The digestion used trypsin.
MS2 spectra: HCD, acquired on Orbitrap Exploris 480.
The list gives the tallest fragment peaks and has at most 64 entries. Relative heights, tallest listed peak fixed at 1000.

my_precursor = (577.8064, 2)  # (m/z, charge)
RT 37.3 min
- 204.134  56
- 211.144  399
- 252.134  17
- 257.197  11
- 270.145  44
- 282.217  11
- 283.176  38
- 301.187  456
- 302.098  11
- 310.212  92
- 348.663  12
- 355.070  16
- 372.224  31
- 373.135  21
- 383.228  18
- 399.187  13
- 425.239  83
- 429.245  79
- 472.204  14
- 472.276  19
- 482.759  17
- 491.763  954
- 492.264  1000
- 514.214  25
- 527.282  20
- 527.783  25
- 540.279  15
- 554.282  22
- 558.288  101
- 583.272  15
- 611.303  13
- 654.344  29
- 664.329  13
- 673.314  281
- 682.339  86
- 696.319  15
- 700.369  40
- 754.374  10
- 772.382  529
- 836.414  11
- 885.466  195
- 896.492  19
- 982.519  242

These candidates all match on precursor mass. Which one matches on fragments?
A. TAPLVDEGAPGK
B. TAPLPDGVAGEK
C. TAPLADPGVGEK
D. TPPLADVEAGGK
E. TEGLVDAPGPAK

A; TAPLVDEGAPGK.

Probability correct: 0.99
Annotated peaks: [(204.13, "y2"), (211.14, "internal PL"), (252.13, "b3-18"), (270.15, "b3"), (283.18, "y3-18"), (301.19, "y3"), (302.10, "internal DEG"), (310.21, "internal PLV"), (372.22, "y4"), (373.14, "internal DEGA"), (383.23, "b4"), (425.24, "internal PLVD"), (429.25, "y5"), (482.76, "y10-18^2+"), (491.76, "y10^2+"), (492.26, "y10^2+ 13C"), (527.28, "y11^2+"), (527.78, "y11^2+ 13C"), (540.28, "y6-18"), (554.28, "internal PLVDE"), (558.29, "y6"), (611.30, "internal PLVDEG"), (673.31, "y7"), (754.37, "y8-18"), (772.38, "y8"), (836.41, "b9-18"), (885.47, "y9"), (982.52, "y10")]